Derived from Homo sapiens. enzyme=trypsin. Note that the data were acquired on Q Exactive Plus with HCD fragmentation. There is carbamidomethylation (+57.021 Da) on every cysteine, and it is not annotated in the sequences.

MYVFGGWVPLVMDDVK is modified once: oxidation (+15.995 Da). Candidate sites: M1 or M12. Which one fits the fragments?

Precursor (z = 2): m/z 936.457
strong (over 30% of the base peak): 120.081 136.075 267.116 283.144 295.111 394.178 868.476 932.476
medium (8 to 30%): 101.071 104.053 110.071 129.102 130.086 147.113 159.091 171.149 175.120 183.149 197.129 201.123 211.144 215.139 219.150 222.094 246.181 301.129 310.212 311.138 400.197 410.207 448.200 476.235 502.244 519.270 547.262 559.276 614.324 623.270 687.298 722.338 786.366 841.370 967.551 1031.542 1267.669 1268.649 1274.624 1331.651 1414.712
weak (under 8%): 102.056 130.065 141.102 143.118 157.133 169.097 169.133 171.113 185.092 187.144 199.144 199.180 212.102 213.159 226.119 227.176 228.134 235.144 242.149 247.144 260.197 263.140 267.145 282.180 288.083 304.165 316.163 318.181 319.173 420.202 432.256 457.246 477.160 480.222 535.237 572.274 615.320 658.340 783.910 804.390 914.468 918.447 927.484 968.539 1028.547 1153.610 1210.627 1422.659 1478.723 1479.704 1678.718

b2 at 295.111, b3 at 394.178 and y8 at 932.476 can be matched with the modification on M12, but not with it on M1. MYVFGGWVPLVM[+15.9949]DDVK, with M12 as the site.

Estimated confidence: 0.99
Peak identities: y1 (147.113), y2 (246.181), y4 (476.235), y5 (623.270), y6 (722.338), y8 (932.476), y9 (1031.542), y13 (1478.723), b2 (295.111), b3 (394.178), b7 (841.370), y1-H2O (129.102), y1-NH3 (130.086), y6-CH4SO (658.340), y8-CH4SO (868.476), y8-H2O (914.468), y9-CH4SO (967.551), y12-CH4SO (1267.669), a2 (267.116), int. VP-CO (169.133), int. PL-CO (183.149), int. VP (197.129), int. PL (211.144), int. LV (213.159), int. VF-CO (219.150), int. YV-CO (235.144), int. VF (247.144), int. YV (263.140), int. GGW (301.129), int. VFG (304.165), int. VPL (310.212), int. GGWV (400.197), int. YVF (410.207), int. FGGW (448.200), int. PLVM[+15.9949] (457.246), int. PLVM[+15.9949]D (572.274), int. PLVM[+15.9949]DD (687.298), Imm-M (104.053), Imm-F (120.081), Imm-Y (136.075), Imm-W (159.091)